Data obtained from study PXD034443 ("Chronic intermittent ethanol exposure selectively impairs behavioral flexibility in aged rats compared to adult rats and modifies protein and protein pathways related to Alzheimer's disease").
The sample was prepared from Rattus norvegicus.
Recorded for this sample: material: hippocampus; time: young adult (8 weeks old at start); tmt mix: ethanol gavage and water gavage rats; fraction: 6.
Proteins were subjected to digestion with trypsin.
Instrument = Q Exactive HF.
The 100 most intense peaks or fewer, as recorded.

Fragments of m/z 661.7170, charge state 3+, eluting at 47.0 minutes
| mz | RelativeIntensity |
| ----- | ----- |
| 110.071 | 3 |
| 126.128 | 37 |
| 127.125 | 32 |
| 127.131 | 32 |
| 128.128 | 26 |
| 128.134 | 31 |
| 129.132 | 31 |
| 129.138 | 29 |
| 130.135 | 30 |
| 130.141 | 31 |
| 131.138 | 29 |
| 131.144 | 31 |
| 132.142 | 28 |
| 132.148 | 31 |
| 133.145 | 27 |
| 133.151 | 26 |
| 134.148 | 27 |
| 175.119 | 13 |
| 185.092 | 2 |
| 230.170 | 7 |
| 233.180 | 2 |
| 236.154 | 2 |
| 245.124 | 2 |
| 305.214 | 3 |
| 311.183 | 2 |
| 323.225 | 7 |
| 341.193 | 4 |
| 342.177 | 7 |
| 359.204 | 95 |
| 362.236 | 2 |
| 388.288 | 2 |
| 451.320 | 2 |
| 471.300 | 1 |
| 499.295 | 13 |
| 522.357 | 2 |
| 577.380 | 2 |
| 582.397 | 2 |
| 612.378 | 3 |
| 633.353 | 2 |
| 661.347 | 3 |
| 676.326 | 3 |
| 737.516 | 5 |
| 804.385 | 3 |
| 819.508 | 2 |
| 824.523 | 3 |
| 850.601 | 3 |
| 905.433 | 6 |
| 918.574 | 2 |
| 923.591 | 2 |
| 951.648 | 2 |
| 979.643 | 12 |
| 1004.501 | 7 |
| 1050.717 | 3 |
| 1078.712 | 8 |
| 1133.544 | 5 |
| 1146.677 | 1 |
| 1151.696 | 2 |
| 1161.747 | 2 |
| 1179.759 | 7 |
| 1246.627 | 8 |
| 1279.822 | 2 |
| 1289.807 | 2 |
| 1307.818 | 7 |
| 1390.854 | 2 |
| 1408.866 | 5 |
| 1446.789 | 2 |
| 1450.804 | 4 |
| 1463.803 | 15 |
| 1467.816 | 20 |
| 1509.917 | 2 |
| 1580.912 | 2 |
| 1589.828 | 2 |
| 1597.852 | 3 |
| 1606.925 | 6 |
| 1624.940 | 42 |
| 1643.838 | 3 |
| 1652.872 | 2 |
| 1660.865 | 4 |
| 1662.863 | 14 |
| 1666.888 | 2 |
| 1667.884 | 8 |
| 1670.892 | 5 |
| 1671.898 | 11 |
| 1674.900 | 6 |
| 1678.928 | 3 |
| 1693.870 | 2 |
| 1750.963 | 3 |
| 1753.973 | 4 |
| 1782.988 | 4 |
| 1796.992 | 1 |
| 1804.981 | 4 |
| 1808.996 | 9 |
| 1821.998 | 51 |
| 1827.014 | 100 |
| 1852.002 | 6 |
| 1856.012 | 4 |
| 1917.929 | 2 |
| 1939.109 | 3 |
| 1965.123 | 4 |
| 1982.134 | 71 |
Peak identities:
175.119	y_1
359.204	y_3
676.326	y_6
804.385	y_7
905.433	y_8
1004.501	y_9
1133.544	y_10
1246.627	y_11
737.516	b_1
850.601	b_2
979.643	b_3
1078.712	b_4
1179.759	b_5
1307.818	b_6
1408.866	b_7
1509.917	b_8
1624.940	b_9
245.124	y_2-NH3
341.193	y_3-H2O
342.177	y_3-NH3
1161.747	b_5-H2O
1289.807	b_6-H2O
1390.854	b_7-H2O
1606.925	b_9-H2O
951.648	a_3
1050.717	a_4
1279.822	a_6
305.214	intact tag
126.128	reporter
127.125	reporter
127.131	reporter
128.128	reporter
128.134	reporter
129.132	reporter
129.138	reporter
130.135	reporter
130.141	reporter
131.138	reporter
131.144	reporter
132.142	reporter
132.148	reporter
133.145	reporter
133.151	reporter
134.148	reporter
What it could be:
1) (tmtpro)-K(tmtpro)LEVTQTTDPSR (99%)
Modified residues: a TMTpro tag on the N-terminus and a TMTpro tag on K1 | Matched intensity: 63% | Bond coverage: 10 of 11 | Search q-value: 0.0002 | Source protein: Seizure 6-like protein 2 (Sez6l2, A6I9J3) | Protein positions: 840-851